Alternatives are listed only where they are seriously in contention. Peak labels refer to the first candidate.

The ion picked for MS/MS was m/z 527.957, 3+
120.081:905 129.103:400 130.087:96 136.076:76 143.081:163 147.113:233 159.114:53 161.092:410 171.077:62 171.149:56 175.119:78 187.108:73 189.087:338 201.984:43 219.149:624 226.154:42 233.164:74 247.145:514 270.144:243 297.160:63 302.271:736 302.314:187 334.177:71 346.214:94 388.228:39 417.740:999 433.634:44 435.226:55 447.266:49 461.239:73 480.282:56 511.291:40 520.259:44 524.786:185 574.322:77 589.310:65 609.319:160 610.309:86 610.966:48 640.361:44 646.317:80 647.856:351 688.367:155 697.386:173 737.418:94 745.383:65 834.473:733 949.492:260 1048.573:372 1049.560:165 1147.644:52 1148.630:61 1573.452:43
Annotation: y1 = 147.113, y4 = 480.282, y5 = 609.319, y6 = 737.418, y7 = 834.473, y7^2+ = 417.740, y8 = 949.492, y9 = 1048.573, y9^2+ = 524.786, y10 = 1147.644, y10^2+ = 574.322, y11^2+ = 647.856, y12^2+ = 697.386, b2 = 189.087, b4 = 435.226, y1-H2O = 129.103, y1-NH3 = 130.087, b2-H2O = 171.077, b3-H2O = 270.144, a2 = 161.092, internal-SV-CO = 159.114, internal-SV = 187.108, internal-VF-CO = 219.149, internal-PK = 226.154, internal-VF = 247.145, internal-SVF = 334.177, internal-VFV = 346.214, internal-FVVD = 461.239, internal-PKESFV = 688.367, Imm-F = 120.081
Top hit: TSVFVVDPKESFVK (prob. 0.99)
Theoretical neutral mass: 1580.8450 Da | Backbone bonds with an ion: 10 of 13 | Order not shown by the fragments: T1-S2, S11-V13

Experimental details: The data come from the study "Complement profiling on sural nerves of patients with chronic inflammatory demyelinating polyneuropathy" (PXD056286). The biological material was derived from Homo sapiens. The sample: material: sural nerve. enzyme=trypsin. Acquisition: HCD on Q Exactive HF.